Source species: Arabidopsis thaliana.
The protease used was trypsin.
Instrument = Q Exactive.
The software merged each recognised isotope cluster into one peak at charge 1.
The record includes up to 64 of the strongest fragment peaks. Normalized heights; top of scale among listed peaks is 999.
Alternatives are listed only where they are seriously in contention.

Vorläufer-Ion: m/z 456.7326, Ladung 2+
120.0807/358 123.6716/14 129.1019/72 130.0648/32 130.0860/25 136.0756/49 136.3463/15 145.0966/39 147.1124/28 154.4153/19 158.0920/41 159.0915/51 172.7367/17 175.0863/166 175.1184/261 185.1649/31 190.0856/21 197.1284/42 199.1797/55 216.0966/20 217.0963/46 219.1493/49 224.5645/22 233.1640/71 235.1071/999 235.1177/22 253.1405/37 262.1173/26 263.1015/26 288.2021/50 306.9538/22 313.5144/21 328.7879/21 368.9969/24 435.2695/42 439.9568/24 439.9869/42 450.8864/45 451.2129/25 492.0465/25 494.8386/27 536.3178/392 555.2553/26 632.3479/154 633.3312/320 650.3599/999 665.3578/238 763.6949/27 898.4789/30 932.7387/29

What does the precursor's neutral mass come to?
911.451 Da; that is (m/z − 1.00728) times 2.

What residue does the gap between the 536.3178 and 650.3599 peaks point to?
The interval measures 114.0421 and matches asparagine (N), residue mass 114.0429.

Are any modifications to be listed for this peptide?
No modification to report.

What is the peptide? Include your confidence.
DFNTFLR
How sure: secure

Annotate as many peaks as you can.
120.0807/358 [imm(F)] 123.6716/14 [n/a] 129.1019/72 [n/a] 130.0648/32 [n/a] 130.0860/25 [n/a] 136.0756/49 [n/a] 136.3463/15 [n/a] 145.0966/39 [n/a] 147.1124/28 [n/a] 154.4153/19 [n/a] 158.0920/41 [y1-NH3] 159.0915/51 [n/a] 172.7367/17 [n/a] 175.0863/166 [n/a] 175.1184/261 [y1] 185.1649/31 [n/a] 190.0856/21 [n/a] 197.1284/42 [n/a] 199.1797/55 [n/a] 216.0966/20 [NT internal] 217.0963/46 [n/a] 219.1493/49 [n/a] 224.5645/22 [n/a] 233.1640/71 [n/a] 235.1071/999 [a2] 235.1177/22 [n/a] 253.1405/37 [n/a] 262.1173/26 [FN internal] 263.1015/26 [b2] 288.2021/50 [y2] 306.9538/22 [n/a] 313.5144/21 [n/a] 328.7879/21 [n/a] 368.9969/24 [n/a] 435.2695/42 [y3] 439.9568/24 [n/a] 439.9869/42 [n/a] 450.8864/45 [n/a] 451.2129/25 [n/a] 492.0465/25 [n/a] 494.8386/27 [n/a] 536.3178/392 [y4] 555.2553/26 [n/a] 632.3479/154 [y5-H2O] 633.3312/320 [y5-NH3] 650.3599/999 [y5] 665.3578/238 [n/a] 763.6949/27 [n/a] 898.4789/30 [n/a] 932.7387/29 [n/a]

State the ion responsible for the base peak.
m/z 235.1071 is labelled a2, which refers to the first 2 residues (DF), charge 1+, minus CO.

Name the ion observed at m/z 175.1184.
The signal at m/z 175.1184 is annotated y1: the last residue (R), charge 1+.

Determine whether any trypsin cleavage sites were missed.
No, none.

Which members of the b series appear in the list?
b2.